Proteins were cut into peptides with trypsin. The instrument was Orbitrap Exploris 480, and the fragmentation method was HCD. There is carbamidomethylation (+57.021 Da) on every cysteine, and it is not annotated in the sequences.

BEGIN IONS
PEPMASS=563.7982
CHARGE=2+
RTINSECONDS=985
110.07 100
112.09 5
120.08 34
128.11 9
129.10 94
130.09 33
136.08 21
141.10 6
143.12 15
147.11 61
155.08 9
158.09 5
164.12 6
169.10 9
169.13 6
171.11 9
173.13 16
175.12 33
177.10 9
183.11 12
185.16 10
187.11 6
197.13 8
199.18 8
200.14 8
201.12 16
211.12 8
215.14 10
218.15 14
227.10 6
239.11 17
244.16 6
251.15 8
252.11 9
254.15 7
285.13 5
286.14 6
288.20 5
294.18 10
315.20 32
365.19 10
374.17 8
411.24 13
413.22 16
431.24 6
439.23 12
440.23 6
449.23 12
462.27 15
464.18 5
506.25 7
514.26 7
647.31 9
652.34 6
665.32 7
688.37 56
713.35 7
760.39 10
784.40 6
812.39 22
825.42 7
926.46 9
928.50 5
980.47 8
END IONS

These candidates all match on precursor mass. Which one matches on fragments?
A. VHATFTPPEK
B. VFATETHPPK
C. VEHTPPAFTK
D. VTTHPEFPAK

Pick D, VTTHPEFPAK. Matched b and y ions stand at 3 for A, 4 for B, 4 for C and 14 for D.

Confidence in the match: almost certain, 99%
Peak annotations: 110.07 imm(H), 120.08 imm(F), 129.10 y1-H2O, 130.09 y1-NH3, 141.10 internal PA-CO, 147.11 y1, 169.10 internal PA, 173.13 a2, 183.11 b2-H2O, 200.14 y2-H2O, 201.12 b2, 211.12 internal TH-CO, 218.15 y2, 227.10 internal PE, 239.11 internal TH, 315.20 y3, 374.17 internal PEF, 411.24 a4, 413.22 y7^2+, 439.23 b4, 462.27 y4, 514.26 y9^2+, 647.31 b6-H2O, 665.32 b6, 688.37 y6, 784.40 a7, 812.39 b7, 825.42 y7, 926.46 y8, 980.47 b9